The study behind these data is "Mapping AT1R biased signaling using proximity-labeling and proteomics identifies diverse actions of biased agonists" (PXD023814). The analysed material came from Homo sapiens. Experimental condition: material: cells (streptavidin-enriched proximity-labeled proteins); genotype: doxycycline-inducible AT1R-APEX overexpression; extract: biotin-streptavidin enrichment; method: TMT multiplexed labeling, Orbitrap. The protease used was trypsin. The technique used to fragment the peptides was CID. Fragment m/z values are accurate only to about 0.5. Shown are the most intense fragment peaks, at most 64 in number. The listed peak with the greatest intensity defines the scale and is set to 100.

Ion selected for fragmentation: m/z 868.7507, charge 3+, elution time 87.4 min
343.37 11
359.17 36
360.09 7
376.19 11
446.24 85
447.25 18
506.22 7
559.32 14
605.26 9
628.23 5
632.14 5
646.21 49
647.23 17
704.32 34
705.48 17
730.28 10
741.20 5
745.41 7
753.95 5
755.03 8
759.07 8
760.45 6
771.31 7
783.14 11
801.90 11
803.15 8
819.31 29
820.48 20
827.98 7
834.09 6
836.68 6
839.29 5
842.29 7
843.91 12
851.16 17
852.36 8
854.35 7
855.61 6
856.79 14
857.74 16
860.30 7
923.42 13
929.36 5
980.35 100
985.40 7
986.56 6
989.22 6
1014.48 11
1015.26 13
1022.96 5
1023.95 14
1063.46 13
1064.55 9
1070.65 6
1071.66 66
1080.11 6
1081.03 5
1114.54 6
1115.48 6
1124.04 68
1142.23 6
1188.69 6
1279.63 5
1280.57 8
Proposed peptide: [TMT6plex]-IYVVDPFSEC[Carbamidomethyl]C[Carbamidomethyl]MDISLSPSR - 99%
Mods: a TMT 6/10/11-plex tag on the N-terminus, carbamidomethylation on C10 and carbamidomethylation on C11 | Calculated mass: 2603.2273 Da | Precursor error: +1.2 ppm | Intensity explained: 57% | Bonds covered: 12 of 19 | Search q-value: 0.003 | Protein's organism: Homo sapiens | Measured neutral mass: 2603.230 Da | Stretches of unproven order: P6-F7, S8-E9, C10-D13, P18-R20
Identified fragments: b14++ at 980.35; y4+ at 446.24; y6+ at 646.21; y3+ at 359.17; b4+ at 704.32; b5+ at 819.31; b5+ iso1 at 820.48; y4+ iso1 at 447.25; y6+ iso1 at 647.23; b4+ iso1 at 705.48; b15++ at 1023.95; b12-H2O++ at 856.79; y5+ at 559.32; b7+ at 1063.46; b13++ at 923.42; b1+ at 343.37; b15-H2O++ at 1014.48; b7+ iso1 at 1064.55; b3+ at 605.26; y3+ iso1 at 360.09; b2+ at 506.22; y13++ at 771.31; b17-H2O++ at 1114.54; b16++ at 1080.11; b9+ at 1279.63; y6-H2O+ at 628.23